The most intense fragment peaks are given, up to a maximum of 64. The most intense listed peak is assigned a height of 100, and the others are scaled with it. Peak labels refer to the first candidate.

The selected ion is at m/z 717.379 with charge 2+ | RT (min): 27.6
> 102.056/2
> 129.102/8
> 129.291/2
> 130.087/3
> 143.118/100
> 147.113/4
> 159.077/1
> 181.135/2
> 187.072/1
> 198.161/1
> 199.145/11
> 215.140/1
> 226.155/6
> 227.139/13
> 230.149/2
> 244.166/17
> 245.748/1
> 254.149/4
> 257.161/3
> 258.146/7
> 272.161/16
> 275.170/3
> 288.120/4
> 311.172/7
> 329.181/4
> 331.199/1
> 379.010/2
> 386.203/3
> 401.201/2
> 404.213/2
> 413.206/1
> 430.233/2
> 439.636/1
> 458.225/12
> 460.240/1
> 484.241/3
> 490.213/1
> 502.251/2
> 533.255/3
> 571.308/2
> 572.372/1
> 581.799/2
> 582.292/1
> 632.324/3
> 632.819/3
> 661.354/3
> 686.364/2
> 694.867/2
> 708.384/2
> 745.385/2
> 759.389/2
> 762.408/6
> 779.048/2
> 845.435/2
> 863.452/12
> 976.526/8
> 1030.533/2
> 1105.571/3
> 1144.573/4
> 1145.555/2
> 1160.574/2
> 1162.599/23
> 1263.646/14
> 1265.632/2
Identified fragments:
102.056  imm. E
129.102  y1-H2O
130.087  y1-NH3
143.118  a1
147.113  y1
159.077  internal-TG
187.072  internal-GE
215.140  internal-IT
230.149  internal-TK
244.166  a2
254.149  b2-H2O
257.161  y2-H2O
258.146  y2-NH3
272.161  b2
275.170  y2
288.120  internal-TGE
311.172  b3-H2O
329.181  b3
331.199  internal-TTK
386.203  y3-H2O
401.201  internal-TGEI
404.213  y3
458.225  b4
460.240  internal-TTKE
533.255  y4
571.308  b5
581.799  y10^2
632.324  y11^2
661.354  y5
708.384  precursor-H2O^2
745.385  y6-NH3
762.408  y6
845.435  y7-H2O
863.452  y7
976.526  y8
1030.533  b9
1105.571  y9
1144.573  y10-H2O
1145.555  y10-NH3
1162.599  y10
1263.646  y11
Top hit: [Carbamidomethyl]-ITGEITTKEEQK
Probability: 80%

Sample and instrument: This sample is of Sus scrofa domesticus origin. Sample conditions: material: decellularized heart extracellular matrix hydrogel. Digested with trypsin. Setup: Q Exactive HF, HCD.